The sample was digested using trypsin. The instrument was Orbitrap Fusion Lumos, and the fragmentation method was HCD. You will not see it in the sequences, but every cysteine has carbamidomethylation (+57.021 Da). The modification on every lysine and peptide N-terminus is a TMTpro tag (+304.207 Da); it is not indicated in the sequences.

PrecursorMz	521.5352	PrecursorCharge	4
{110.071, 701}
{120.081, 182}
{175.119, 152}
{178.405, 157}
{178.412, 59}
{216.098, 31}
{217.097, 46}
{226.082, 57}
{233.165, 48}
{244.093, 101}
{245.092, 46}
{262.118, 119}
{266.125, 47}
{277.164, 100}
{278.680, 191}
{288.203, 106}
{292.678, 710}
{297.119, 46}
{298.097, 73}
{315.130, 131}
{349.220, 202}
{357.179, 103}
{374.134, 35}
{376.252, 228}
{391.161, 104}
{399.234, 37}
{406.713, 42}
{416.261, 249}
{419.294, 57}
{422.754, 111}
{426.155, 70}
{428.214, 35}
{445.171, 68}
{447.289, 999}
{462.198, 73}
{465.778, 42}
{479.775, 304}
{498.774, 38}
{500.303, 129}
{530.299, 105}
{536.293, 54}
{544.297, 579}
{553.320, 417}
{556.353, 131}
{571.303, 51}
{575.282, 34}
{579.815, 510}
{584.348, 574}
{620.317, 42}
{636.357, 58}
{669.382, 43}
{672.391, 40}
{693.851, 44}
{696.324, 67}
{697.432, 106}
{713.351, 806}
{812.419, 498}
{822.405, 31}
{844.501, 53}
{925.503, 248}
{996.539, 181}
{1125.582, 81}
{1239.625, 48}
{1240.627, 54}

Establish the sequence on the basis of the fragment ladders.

Precursor m/z 521.5352 at 4+ works out to 2082.112 Da neutral mass.

y series (read from the C-terminus; start 19.018, water plus a proton):
y1 175.119: +156.101 = R
y2 288.203: +113.084 = L/I
y3 416.261: +128.058 = Q
y4 553.320: +137.059 = H
y5 713.351: +160.031 = C(+57.02)
y6 812.419: +99.068 = V
y7 925.503: +113.084 = L/I
y8 996.539: +71.036 = A
y9 1125.582: +129.043 = E
y10 1239.625: +114.043 = N
From the last y ion up to MH+: 843.49 = an unassigned stretch

b series, read from the N-terminus, starting from a proton (1.007):
b1 376.252: +375.245 = A with the terminal +304.21
b2 447.289: +71.037 = A
b3 584.348: +137.059 = H
b4 697.432: +113.084 = L/I
b5 844.501: +147.069 = F

Spectrum assigned to AAHIFNEALVCHQIR (calc. 2082.112 Da). Telling L from I takes more than these masses.

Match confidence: 0.99
Ions assigned: imm(H) (110.07), imm(F) (120.08), y1 (175.12), int. NE-CO (216.10), int. NE-H2O (226.08), int. NE (244.09), int. FN (262.12), int. HQ (266.13), y4^2+ (277.16), y2 (288.20), b3^2+ (292.68), int. NEA-H2O (297.12), int. CH (298.10), int. NEA (315.13), b4^2+ (349.22), y5^2+ (357.18), b1 (376.25), int. FNE (391.16), y3-NH3 (399.23), y6^2+ (406.71), y3 (416.26), a2 (419.29), b5^2+ (422.75), int. CHQ (426.16), int. NEAL (428.21), b2 (447.29), int. FNEA (462.20), b6^2+ (479.78), y8^2+ (498.77), y4-NH3 (536.29), b7^2+ (544.30), y4 (553.32), a3 (556.35), b8-NH3^2+ (571.30), b8^2+ (579.82), b3 (584.35), y10^2+ (620.32), b9^2+ (636.36), y11^2+ (693.85), y5-NH3 (696.32), b4 (697.43), y5 (713.35), y6 (812.42), b5 (844.50), y7 (925.50), y8 (996.54), y9 (1125.58), y10 (1239.63), y10 isotope (1240.63)